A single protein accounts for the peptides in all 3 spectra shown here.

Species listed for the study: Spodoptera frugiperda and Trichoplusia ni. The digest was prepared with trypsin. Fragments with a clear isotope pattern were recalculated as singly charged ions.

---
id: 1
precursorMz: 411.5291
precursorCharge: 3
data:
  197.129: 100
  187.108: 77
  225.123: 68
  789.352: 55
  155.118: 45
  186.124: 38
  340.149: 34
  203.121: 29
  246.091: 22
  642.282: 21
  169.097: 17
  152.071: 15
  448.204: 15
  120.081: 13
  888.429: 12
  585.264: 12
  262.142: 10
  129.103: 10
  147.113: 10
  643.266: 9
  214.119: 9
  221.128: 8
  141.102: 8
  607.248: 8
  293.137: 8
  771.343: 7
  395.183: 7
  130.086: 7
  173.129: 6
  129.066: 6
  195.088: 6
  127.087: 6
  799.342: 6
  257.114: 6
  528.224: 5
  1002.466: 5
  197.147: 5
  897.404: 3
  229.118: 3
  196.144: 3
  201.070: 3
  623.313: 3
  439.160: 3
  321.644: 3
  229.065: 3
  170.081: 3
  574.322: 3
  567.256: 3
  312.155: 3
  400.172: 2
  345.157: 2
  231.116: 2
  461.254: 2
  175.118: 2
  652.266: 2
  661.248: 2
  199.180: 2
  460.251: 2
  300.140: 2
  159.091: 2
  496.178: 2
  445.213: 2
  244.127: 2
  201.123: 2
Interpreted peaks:
147.11,y(1)
262.14,y(2)
448.20,y(4)
585.26,y(5)
293.14,y(5)^2
642.28,y(6)
321.64,y(6)^2
789.35,y(7)
395.18,y(7)^2
888.43,y(8)
1002.47,y(9)
567.26,y(10)^2
231.12,b(2)
345.16,b(3)
129.10,y(1)-H2O
130.09,y(1)-NH3
244.13,y(2)-H2O
771.34,y(7)-H2O
203.12,a(2)
439.16,internal-HGED
120.08,imm(F)
Match: VMNVFGHGEDK
P(correct): 0.99
Close rivals: none found

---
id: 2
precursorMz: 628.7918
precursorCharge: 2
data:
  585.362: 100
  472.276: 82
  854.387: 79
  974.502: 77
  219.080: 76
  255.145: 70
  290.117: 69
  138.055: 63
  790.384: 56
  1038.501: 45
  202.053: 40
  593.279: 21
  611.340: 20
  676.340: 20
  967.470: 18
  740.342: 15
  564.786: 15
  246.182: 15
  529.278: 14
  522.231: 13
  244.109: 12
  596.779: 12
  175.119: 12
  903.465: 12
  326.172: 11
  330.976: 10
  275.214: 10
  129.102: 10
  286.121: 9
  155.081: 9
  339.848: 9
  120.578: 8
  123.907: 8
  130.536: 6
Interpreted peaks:
175.12,y(1)
522.23,y(4)
593.28,y(5)
740.34,y(6)
854.39,y(7)
967.47,y(8)
1038.50,y(9)
219.08,b(2)
290.12,b(3)
676.34,y(6)-CH4SO
790.38,y(7)-CH4SO
903.47,y(8)-CH4SO
974.50,y(9)-CH4SO
155.08,b(2)-CH4SO
Match: AM[Oxidation]ALNFAAM[Oxidation]ER
P(correct): 0.99
Close rivals: none found

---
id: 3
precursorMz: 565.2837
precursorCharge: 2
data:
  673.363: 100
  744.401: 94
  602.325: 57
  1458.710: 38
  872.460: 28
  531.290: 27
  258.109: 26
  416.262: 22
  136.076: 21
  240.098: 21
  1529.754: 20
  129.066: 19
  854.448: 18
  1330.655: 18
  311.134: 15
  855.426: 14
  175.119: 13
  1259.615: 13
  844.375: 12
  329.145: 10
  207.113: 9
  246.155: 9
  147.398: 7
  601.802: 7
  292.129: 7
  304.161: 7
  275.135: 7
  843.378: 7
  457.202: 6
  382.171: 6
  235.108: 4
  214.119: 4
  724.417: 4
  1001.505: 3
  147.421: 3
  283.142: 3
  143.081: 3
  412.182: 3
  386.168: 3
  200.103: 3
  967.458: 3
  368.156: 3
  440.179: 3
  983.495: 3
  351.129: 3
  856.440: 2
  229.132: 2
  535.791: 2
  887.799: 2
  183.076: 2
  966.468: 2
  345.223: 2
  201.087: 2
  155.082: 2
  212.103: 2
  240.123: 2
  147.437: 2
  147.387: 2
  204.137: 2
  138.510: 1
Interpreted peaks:
175.12,y(1)
246.16,y(2)
345.22,y(3)
416.26,y(4)
531.29,y(5)
602.33,y(6)
673.36,y(7)
744.40,y(8)
872.46,y(9)
1001.51,y(10)
129.07,b(2)
258.11,b(3)
386.17,b(4)
457.20,b(5)
229.13,y(2)-NH3
854.45,y(9)-H2O
855.43,y(9)-NH3
983.50,y(10)-H2O
240.10,b(3)-H2O
368.16,b(4)-H2O
440.18,b(5)-NH3
143.08,internal-AA
183.08,internal-AE-H2O
200.10,internal-QA
201.09,internal-AE
214.12,internal-AAA
311.13,internal-AEQ-H2O
329.15,internal-AEQ
Match: GAEQAAADAVAR
P(correct): 0.99
Close rivals: none found

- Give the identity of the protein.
  Ankyrin-1-like isoform X1 (LOC113497879, A0A7E5VYS0, Trichoplusia ni).